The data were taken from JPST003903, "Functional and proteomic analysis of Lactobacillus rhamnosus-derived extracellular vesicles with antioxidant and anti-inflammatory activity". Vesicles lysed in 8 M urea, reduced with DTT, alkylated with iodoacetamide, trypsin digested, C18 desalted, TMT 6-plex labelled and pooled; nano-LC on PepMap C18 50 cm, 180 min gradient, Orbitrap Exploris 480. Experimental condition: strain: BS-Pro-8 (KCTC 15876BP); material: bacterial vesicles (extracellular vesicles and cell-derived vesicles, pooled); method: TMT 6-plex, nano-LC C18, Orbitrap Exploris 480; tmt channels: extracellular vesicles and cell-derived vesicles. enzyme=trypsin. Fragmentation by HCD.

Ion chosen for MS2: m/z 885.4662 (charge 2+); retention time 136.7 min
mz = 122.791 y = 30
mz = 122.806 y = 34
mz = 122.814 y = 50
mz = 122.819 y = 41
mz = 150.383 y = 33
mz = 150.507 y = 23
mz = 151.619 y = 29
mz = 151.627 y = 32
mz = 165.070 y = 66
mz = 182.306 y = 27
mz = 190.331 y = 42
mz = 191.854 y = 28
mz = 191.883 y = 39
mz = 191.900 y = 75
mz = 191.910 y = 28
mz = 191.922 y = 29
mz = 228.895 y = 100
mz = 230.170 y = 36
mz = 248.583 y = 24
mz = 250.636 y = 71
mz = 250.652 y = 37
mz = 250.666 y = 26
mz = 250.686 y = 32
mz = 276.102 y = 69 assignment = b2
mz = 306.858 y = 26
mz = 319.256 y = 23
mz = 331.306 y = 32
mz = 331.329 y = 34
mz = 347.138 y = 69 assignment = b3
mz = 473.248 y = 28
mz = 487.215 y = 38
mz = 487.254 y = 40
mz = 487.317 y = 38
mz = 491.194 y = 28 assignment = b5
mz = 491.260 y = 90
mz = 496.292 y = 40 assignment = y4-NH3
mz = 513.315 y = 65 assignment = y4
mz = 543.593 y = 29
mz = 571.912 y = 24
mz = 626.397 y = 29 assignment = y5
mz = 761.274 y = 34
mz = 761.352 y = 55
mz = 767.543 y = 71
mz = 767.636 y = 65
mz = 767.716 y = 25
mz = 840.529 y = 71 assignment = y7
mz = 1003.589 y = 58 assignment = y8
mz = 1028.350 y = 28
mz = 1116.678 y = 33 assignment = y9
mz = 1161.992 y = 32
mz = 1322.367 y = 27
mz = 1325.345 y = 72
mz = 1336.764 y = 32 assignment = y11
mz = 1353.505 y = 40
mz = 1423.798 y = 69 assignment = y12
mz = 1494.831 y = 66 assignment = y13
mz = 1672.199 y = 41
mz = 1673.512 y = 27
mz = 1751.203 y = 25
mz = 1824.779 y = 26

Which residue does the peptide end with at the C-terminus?
Arginine, symbol R.

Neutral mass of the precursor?
M = (m/z − 1.00728) × 2 = 1768.918 Da.

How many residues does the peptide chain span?
A total of 15 residues.

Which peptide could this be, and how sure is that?
M[Oxidation]QASGYLYTILPQLR
Match confidence: very high, 99%